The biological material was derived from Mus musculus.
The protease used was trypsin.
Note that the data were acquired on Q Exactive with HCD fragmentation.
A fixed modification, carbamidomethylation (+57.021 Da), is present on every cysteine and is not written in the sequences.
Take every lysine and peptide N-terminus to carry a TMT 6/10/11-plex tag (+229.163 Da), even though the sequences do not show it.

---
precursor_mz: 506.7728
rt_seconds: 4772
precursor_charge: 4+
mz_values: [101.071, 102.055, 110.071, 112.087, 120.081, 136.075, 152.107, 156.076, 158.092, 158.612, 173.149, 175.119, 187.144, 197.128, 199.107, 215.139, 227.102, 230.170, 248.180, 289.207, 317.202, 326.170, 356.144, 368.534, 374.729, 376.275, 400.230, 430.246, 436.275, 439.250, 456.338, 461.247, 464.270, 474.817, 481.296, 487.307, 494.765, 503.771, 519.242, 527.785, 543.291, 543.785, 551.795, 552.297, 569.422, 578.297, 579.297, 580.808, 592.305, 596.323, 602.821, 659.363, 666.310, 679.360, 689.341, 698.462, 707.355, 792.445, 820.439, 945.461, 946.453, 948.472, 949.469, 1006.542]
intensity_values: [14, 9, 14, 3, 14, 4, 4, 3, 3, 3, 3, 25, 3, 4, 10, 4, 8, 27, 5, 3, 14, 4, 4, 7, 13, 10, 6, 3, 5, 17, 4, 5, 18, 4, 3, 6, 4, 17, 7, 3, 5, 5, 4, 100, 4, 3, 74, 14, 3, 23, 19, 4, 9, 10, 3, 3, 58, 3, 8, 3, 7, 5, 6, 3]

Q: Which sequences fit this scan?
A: SFDQLTPEESKER
Match probability: 99%

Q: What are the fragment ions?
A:
101.07 → Q immonium
102.06 → E immonium
112.09 → R-NH3 immonium
120.08 → F immonium
158.09 → y1-NH3
175.12 → y1
187.14 → int LT-CO
197.13 → int LT-H2O
199.11 → int TP
215.14 → int LT
227.10 → int PE
230.17 → cleaved tag
289.21 → a1
317.20 → b1
356.14 → int PEE
368.53 → y7^3+
374.73 → y4^2+
430.25 → y5-H2O^2+
436.28 → a2
439.25 → y5^2+
464.27 → b2
487.31 → int KE
494.77 → y6-H2O^2+
503.77 → y6^2+
543.29 → y7-H2O^2+
543.79 → y7-NH3^2+
552.30 → y7^2+
579.30 → b3
602.82 → y8^2+
659.36 → y9^2+
679.36 → a4
689.34 → b4-H2O
707.36 → b4
792.45 → a5
820.44 → b5
1006.54 → y6